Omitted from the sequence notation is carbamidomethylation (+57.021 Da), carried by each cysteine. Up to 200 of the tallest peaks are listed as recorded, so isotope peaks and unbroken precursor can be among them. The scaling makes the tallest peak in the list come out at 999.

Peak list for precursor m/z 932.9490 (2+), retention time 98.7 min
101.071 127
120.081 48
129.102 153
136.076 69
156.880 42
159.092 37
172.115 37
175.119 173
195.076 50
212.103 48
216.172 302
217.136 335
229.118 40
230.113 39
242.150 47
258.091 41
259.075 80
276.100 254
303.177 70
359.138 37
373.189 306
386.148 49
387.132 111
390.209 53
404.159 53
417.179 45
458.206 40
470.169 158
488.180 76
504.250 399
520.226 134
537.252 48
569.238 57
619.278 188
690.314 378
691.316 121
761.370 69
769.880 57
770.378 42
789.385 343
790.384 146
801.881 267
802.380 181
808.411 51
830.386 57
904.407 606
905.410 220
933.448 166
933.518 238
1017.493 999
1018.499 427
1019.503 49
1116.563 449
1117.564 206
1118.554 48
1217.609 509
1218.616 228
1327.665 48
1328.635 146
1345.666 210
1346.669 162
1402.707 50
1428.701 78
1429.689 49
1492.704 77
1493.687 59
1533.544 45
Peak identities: 101.071 is Imm-Q; 175.119 is y_1; 212.103 is QT-H2O internal; 217.136 is a_2; 229.118 is LD internal; 230.113 is QT internal; 242.150 is IQ internal; 276.100 is QM[Oxidation] internal; 303.177 is y_3; 373.189 is b_3; 390.209 is y_4; 404.159 is QM[Oxidation]Q internal; 504.250 is y_5; 520.226 is b_4; 619.278 is y_6; 690.314 is y_7; 691.316 is y_7 13C; 789.385 is y_8; 790.384 is y_8 13C; 801.881 is y_15-H2O^2+; 802.380 is y_15-H2O^2+ 13C; 830.386 is b_7-H2O; 904.407 is y_9; 905.410 is y_9 13C; 1017.493 is y_10; 1018.499 is y_10 13C; 1019.503 is y_10 13C2; 1116.563 is y_11; 1117.564 is y_11 13C; 1217.609 is y_12; 1218.616 is y_12 13C; 1327.665 is y_13-H2O; 1328.635 is y_13-NH3; 1345.666 is y_13; 1346.669 is y_13 13C; 1428.701 is y_14-CH4SO; 1492.704 is y_14
Best hit: MIQM[Oxidation]QTVLDVADNSGAR (0.99)
Modifications: oxidation on M4
Formula: C75H129N23O28S2
Calculated mass: 1863.8819 Da
Error: +0.8 ppm
Explained intensity: 78%
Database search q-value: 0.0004
Order not shown by the fragments: M1-Q3, G15-A16

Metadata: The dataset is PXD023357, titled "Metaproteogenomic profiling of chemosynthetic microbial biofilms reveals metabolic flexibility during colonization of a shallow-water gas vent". The sample: organism: microbial mat metagenome (Epsilon- and Gammaproteobacteria); material: filamentous microbial biofilm; setting: shallow-water marine gas vent, about 3 m depth; extract: total protein, Laemmli buffer and urea, in-gel trypsin digest; method: label-free nanoLC-MS/MS, C18, Q Exactive HF, data-dependent acquisition. Proteolysis was carried out with trypsin.